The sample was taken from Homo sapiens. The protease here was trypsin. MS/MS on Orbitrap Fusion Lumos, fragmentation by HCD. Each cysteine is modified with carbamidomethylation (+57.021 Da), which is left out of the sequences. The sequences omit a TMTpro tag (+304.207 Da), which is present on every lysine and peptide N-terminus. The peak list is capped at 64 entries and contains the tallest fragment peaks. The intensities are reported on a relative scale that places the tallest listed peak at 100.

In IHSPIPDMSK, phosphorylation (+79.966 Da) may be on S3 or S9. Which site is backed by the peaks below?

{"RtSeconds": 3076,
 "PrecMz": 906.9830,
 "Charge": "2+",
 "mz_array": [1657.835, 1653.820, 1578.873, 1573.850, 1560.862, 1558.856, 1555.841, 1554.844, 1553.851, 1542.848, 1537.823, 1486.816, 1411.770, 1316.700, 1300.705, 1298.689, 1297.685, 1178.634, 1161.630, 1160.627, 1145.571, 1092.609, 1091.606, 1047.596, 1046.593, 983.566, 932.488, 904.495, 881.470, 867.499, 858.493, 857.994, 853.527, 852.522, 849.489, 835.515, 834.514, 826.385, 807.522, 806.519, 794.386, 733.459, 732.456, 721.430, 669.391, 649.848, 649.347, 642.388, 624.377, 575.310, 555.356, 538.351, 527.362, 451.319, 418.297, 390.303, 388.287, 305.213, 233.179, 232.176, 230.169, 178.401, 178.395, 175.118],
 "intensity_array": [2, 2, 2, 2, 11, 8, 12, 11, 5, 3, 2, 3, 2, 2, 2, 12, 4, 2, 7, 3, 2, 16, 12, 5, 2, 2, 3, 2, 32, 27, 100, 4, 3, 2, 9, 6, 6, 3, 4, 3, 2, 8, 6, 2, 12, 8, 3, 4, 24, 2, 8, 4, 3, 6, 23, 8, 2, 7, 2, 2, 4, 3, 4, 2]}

The modification is assigned to S3: IHS[Phospho]PIPDMSK. The signal assigned to y3 at 669.391, y5 at 881.470 and y7 at 1091.606 is compatible with S3 and not with S9.

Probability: 0.99
Fragment matches: 881.470 [y5]; 624.377 [b3-H3PO4]; 418.297 [b1]; 669.391 [y3]; 1091.606 [y7]; 555.356 [b2]; 390.303 [a1]; 305.213 [cleaved tag]; 451.319 [y1]; 835.515 [b5-H3PO4 13C]; 834.514 [b5-H3PO4]; 538.351 [y2]; 857.994 [prec-H3PO4^2+]; 1297.685 [y9-H3PO4]; 932.488 [b5]; 649.347 [y9-H3PO4^2+]; 527.362 [a2]; 1160.627 [y8-H3PO4]; 904.495 [a5]; 1046.593 [b7-H3PO4]; 721.430 [b4-H3PO4]